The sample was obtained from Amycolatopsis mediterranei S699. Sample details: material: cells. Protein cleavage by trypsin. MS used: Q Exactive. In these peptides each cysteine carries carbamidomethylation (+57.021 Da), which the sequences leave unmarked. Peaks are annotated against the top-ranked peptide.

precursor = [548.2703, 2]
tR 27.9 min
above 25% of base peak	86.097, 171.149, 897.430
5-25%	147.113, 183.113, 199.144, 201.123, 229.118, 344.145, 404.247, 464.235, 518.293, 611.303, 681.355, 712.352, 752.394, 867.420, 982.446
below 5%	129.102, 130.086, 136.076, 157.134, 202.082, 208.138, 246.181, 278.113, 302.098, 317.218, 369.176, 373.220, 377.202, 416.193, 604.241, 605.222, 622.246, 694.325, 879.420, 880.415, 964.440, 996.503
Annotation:
86.097: imm. L/I
129.102: y1-18
130.086: y1-17
136.076: imm. Y
147.113: y1
201.123: a2
202.082: int(NS)
229.118: b2
246.181: y2
278.113: int(YN)
302.098: int(DDA)
317.218: y3
344.145: b3
404.247: y4
518.293: y5
681.355: y6
752.394: y7
867.420: y8
964.440: y9-18
982.446: y9
Possible sequences: {"IDDAYNSAVK": "almost certain"}
Modified residues: none; Formula: C47H74N12O18; Monoisotopic mass: 1094.5244 Da; Mass error: +1.5 ppm; Intensity explained: 57%; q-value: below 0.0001; From protein: Dipeptide/oligopeptide ABC transporter periplasmic protein (RAM_41245, A0A9R0P5V1); Protein positions: 524-533; Measured neutral mass: 1094.526 Da; Order taken from the database: none
Probably mixed in: VVGQTFSTEK, charge 2, m/z 548.29; its peaks: b2 199.144, y3 377.202, y4 464.235, y5 611.303, y6 712.352, y8 897.430, y9 996.503